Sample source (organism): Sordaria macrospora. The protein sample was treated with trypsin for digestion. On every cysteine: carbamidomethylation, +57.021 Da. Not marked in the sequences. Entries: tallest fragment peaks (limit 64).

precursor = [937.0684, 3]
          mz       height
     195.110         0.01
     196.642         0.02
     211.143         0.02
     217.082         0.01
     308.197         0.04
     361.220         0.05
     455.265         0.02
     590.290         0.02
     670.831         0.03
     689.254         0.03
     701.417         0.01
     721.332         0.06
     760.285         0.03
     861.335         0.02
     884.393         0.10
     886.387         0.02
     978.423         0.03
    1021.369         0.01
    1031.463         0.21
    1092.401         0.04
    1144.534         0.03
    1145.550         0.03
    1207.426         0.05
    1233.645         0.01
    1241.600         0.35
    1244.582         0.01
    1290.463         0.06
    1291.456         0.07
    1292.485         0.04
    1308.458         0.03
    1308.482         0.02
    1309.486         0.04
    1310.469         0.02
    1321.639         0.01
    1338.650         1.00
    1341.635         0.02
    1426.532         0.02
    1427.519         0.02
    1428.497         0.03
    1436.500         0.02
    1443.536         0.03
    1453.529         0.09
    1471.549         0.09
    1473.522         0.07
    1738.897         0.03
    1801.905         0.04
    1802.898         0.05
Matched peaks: internal PI = 211.14, internal DT = 217.08, internal PPI = 308.20, y3 = 361.22, internal PPIF = 455.27, y5 = 590.29, b6 = 689.25, y6 = 721.33, b7 = 760.29, b8 = 861.34, y7 = 884.39, b9 = 1021.37, y8 = 1031.46, b10 = 1092.40, y9 = 1144.53, b11 = 1207.43, y10 = 1241.60, b12-H2O = 1290.46, b12-NH3 = 1291.46, b12 = 1308.48, y11-NH3 = 1321.64, y11 = 1338.65, b13-H2O = 1453.53, b13 = 1471.55
Sequence: DSN[+0.9840]SFHATCADTYPPIFYMNDVSR [0.85]
Mods: deamidation on N3
Cleavages seen: 15 of 23
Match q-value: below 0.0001
From protein: Diphosphomevalonate decarboxylase (SMACR_03607, A0A8S8ZZ78)
Taxon: Sordaria macrospora
Neutral mass: 2808.183 Da